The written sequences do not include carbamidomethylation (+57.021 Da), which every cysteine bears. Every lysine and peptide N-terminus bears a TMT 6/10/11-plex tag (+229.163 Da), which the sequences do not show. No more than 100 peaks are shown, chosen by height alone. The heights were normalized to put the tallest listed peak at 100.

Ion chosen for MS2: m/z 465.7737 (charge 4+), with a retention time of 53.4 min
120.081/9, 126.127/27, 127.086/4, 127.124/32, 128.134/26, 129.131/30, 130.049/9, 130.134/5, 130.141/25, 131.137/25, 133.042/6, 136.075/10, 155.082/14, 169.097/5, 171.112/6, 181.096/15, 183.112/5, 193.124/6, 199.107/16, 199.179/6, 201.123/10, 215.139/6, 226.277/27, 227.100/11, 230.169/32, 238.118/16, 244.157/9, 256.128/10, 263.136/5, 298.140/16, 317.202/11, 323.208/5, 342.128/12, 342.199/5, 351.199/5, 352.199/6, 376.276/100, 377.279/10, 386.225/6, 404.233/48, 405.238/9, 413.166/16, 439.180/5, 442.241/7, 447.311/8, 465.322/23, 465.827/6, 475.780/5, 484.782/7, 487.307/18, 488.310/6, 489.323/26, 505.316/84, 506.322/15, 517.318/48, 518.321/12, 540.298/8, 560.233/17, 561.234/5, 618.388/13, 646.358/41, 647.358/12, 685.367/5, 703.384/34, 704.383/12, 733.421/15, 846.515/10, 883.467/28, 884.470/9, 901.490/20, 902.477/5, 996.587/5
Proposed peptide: SSLEGPTILDIEK (99%)
Modifications: only the fixed ones | Chemical formula: C77[13C]8H144N16[15N]2O27 | Precursor error: -0.0 ppm | Share of listed intensity explained: 77% | Bond coverage: 10 of 12 | Source protein: Cytoplasmic FMR1-interacting protein 1 (CYFIP1, Q7L576) | Residues: 582-594 | Species: Homo sapiens | Precursor neutral mass: 1859.066 Da
Assignments: reporter at 126.13, int. GP-CO at 127.09, reporter at 127.12, reporter at 128.13, reporter at 129.13, reporter at 130.13, reporter at 130.14, reporter at 131.14, int. GP at 155.08, int. PT-CO at 171.11, int. PT-H2O at 181.10, int. SL-H2O at 183.11, int. PT at 199.11, int. SL at 201.12, int. TI at 215.14, whole tag at 230.17, int. GPT-H2O at 238.12, y(2)-H2O++ at 244.16, int. GPT at 256.13, b(1) at 317.20, y(1) at 376.28, y(1) iso1 at 377.28, b(2)-H2O at 386.23, b(2) at 404.23, b(2) iso1 at 405.24, y(2)-H2O at 487.31, y(2)-H2O iso1 at 488.31, a(3) at 489.32, y(2) at 505.32, y(2) iso1 at 506.32, b(3) at 517.32, b(3) iso1 at 518.32, b(4) at 646.36, b(4) iso1 at 647.36, b(5)-H2O at 685.37, b(5) at 703.38, b(5) iso1 at 704.38, y(4) at 733.42, y(5) at 846.52, b(7)-H2O at 883.47, b(7)-H2O iso1 at 884.47, b(7) at 901.49

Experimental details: Organism of origin: Homo sapiens. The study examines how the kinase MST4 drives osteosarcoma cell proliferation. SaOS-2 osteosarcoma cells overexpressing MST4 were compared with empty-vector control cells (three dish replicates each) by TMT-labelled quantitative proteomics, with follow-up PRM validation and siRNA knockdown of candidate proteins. Sample conditions: strain: SaOS-2; material: osteosarcoma cells; tmt mix: MST4 overexpression and empty vector control, three replicates each. Cleaved with trypsin. Which instrument and fragmentation? Orbitrap Fusion and HCD.